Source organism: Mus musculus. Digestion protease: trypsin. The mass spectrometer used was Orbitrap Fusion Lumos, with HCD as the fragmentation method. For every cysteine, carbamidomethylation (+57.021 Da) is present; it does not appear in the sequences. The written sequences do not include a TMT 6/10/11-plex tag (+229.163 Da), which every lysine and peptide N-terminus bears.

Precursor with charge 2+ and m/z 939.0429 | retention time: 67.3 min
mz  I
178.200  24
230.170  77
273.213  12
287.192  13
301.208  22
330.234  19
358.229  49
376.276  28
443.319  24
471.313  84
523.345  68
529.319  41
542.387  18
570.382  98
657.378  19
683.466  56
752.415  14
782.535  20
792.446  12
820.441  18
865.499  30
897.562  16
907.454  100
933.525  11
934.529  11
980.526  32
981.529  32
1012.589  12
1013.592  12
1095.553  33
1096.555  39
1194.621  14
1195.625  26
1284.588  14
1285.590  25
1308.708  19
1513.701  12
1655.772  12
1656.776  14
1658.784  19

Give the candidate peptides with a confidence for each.
GALVIVN[+0.9840]DLGGDFK - 0.99

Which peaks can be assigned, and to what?
376.276 -> y1 | 523.345 -> y2 | 752.415 -> y5 | 865.499 -> y6 | 980.526 -> y7 | 1095.553 -> y8 | 1194.621 -> y9 | 287.192 -> b1 | 358.229 -> b2 | 471.313 -> b3 | 570.382 -> b4 | 683.466 -> b5 | 782.535 -> b6 | 897.562 -> b7 | 1012.589 -> b8 | 330.234 -> a2 | 443.319 -> a3 | 542.387 -> a4 | 230.170 -> whole tag | 981.529 -> y7 M+1 | 1013.592 -> b8 M+1 | 1096.555 -> y8 M+1

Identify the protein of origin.
Peroxisomal multifunctional enzyme type 2 (Hsd17b4, P51660), residues 33 to 46.

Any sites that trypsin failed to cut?
Missed cleavages: none.

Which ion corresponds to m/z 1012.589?
Ion b8 is the peak at m/z 1012.589: the first 8 residues (GALVIVND), charge 1+.